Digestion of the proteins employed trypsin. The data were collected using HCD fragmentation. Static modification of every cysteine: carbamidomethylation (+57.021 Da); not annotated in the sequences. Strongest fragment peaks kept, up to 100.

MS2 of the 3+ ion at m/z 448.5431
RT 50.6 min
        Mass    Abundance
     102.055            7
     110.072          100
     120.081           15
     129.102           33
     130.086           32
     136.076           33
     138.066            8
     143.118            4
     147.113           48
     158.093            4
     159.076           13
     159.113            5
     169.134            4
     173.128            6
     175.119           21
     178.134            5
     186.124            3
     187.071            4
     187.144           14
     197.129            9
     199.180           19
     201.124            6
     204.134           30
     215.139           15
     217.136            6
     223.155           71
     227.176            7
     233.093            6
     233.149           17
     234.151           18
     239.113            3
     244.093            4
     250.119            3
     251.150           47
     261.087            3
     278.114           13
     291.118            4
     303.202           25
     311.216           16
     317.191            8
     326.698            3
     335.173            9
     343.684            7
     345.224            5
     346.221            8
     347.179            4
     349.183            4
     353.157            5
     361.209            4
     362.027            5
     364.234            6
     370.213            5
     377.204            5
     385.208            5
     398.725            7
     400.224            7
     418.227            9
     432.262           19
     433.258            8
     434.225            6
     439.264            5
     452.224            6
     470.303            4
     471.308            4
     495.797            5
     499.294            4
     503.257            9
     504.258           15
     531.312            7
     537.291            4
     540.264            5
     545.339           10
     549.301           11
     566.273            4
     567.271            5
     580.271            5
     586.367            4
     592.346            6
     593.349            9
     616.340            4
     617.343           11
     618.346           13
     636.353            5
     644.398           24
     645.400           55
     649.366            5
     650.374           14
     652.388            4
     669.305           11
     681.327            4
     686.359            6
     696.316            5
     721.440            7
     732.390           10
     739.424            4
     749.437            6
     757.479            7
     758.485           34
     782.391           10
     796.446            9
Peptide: DANEDLHSLSSR
Chance of being right: 99%
Chemical formula: C53H86N18O23
Matched intensity: 16%
Cleavages seen: 6 of 11
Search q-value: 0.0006
Observed mass: 1342.607 Da
Fragment ions: {"imm(E)": 102.06, "imm(H)": 110.07, "y1-NH3": 158.09, "a2": 159.08, "y1": 175.12, "b2": 187.07, "y6-NH3^2": 335.17, "y6^2": 343.68, "y3": 349.18, "y7^2": 400.22, "y5": 549.30, "y6": 686.36}
Probably mixed in: HIIIDGVK, 2+, precursor 447.77. Ions: y1 147.11, b2 251.15, y3 303.20, b3 364.23, y4 418.23, y5 531.31, b5 592.35, y6 644.40, b6 649.37, y7 757.48